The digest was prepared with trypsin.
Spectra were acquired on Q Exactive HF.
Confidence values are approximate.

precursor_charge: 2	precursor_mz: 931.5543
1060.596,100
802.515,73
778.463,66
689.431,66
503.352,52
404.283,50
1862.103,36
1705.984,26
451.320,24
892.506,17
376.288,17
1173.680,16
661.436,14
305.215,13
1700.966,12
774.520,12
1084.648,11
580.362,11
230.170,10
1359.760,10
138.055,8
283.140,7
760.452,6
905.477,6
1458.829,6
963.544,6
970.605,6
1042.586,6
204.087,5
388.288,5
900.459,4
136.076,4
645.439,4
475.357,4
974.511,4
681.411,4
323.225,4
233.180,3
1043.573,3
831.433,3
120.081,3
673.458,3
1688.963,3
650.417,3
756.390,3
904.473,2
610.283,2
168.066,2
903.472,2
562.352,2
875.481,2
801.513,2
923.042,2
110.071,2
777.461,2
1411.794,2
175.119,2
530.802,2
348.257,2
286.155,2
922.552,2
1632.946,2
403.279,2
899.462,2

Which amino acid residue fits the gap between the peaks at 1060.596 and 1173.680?
The gap amounts to 113.084; the matching residue is leucine or isoleucine (L/I) at residue mass 113.084.

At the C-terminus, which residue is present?
K = lysine.

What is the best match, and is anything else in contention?
[TMTpro]-VVWLPANPTEK[TMTpro], probability 99%

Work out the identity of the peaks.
{"451.320": "y1", "580.362": "y2", "681.411": "y3", "778.463": "y4", "892.506": "y5", "963.544": "y6", "1060.596": "y7", "530.802": "y7++", "1173.680": "y8", "1359.760": "y9", "1458.829": "y10", "404.283": "b1", "503.352": "b2", "689.431": "b3", "802.515": "b4", "970.605": "b6", "1084.648": "b7", "1411.794": "b10", "562.352": "y2-H2O", "760.452": "y4-H2O", "875.481": "y5-NH3", "1042.586": "y7-H2O", "1043.573": "y7-NH3", "376.288": "a1", "475.357": "a2", "661.436": "a3", "774.520": "a4", "922.552": "prec-H2O++", "923.042": "prec-NH3++", "1862.103": "prec", "283.140": "internal PAN", "286.155": "internal VW", "610.283": "internal PANPTE", "305.215": "cleaved tag"}

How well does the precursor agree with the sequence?
Theoretical m/z = 931.5552, thus error = -1.0 ppm.

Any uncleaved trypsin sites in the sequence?
No missed cleavages.